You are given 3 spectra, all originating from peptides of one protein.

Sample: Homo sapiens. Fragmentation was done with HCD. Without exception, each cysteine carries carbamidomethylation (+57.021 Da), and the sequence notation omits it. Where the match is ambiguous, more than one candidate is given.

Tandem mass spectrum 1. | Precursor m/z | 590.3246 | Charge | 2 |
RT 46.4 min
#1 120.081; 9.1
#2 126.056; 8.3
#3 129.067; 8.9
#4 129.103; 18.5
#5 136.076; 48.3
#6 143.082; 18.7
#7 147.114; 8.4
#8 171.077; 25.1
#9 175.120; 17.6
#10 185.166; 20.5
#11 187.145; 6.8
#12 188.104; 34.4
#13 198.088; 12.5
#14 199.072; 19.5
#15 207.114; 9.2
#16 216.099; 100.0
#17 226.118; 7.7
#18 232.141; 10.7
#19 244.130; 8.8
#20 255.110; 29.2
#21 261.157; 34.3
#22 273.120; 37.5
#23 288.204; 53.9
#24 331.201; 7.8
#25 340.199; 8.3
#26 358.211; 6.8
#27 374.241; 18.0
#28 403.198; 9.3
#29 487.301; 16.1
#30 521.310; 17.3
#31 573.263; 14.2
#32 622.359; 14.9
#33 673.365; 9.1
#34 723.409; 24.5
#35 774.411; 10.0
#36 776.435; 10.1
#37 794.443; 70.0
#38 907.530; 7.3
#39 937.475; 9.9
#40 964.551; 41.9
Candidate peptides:
- NTGIATTFINK [near certain]
Fragment matches:
imm(F)	120.08
y1-H2O	129.10
y1	147.11
a2	188.10
b2-H2O	198.09
b2-NH3	199.07
b2	216.10
y2-NH3	244.13
b3-H2O	255.11
y2	261.16
b3	273.12
y3	374.24
y4	521.31
y5	622.36
y6	723.41
y7-H2O	776.44
y7	794.44
y8	907.53
y9	964.55

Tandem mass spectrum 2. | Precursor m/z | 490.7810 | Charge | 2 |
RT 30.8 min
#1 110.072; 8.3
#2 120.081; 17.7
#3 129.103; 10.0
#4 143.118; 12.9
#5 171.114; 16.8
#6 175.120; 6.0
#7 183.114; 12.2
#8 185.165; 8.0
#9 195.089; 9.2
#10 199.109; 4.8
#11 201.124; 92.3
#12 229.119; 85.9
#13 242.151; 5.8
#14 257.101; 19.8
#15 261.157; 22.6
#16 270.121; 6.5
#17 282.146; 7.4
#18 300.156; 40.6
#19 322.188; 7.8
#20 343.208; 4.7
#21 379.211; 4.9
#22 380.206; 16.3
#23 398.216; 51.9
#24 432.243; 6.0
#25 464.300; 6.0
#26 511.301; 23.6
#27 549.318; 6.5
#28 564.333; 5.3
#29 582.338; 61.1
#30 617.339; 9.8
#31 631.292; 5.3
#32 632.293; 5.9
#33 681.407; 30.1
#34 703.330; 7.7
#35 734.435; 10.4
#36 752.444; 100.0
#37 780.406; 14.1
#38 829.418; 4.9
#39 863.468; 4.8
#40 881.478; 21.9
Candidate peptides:
- VEAVAIHGGK [near certain]
Fragment matches:
imm(H)	110.07
y1-H2O	129.10
internal-AV-CO	143.12
internal-AV	171.11
internal-HG	195.09
a2	201.12
b2	229.12
internal-AVA	242.15
y3	261.16
b3-H2O	282.15
b3	300.16
internal-AIH	322.19
internal-AIHG	379.21
y4-H2O	380.21
y4	398.22
y9-H2O^2	432.24
y5	511.30
y6	582.34
y7	681.41
y8	752.44

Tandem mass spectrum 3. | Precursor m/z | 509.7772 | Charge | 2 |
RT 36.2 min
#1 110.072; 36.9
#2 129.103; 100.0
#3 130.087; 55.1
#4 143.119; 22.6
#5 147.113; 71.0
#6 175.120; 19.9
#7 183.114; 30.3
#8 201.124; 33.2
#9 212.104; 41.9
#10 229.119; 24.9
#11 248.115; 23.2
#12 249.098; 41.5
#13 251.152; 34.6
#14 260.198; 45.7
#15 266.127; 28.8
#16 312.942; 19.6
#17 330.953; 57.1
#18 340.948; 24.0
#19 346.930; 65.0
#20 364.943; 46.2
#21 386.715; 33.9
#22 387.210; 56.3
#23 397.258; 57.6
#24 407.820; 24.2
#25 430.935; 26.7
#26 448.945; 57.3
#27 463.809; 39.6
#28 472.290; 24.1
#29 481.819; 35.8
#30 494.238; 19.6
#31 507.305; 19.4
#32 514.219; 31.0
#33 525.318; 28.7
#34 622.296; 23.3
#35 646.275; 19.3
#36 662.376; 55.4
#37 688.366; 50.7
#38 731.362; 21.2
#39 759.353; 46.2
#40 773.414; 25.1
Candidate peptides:
- LDQHQHLK [near certain]
Fragment matches:
imm(H)	110.07
y1-H2O	129.10
y1-NH3	130.09
y1	147.11
a2	201.12
b2	229.12
y2	260.20
y6-NH3^2	387.21
y3	397.26
b4	494.24
y4-H2O	507.31
y4	525.32
b5	622.30
y5	662.38
a6	731.36
b6	759.35
y6-NH3	773.41

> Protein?
Probable ATP-dependent RNA helicase DDX41 (DDX41, Q9UJV9).

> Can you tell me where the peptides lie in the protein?
LDQHQHLK (88-95), VEAVAIHGGK (457-466), NTGIATTFINK (528-538).

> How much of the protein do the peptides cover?
Sequence coverage: 29/622 residues, 5%.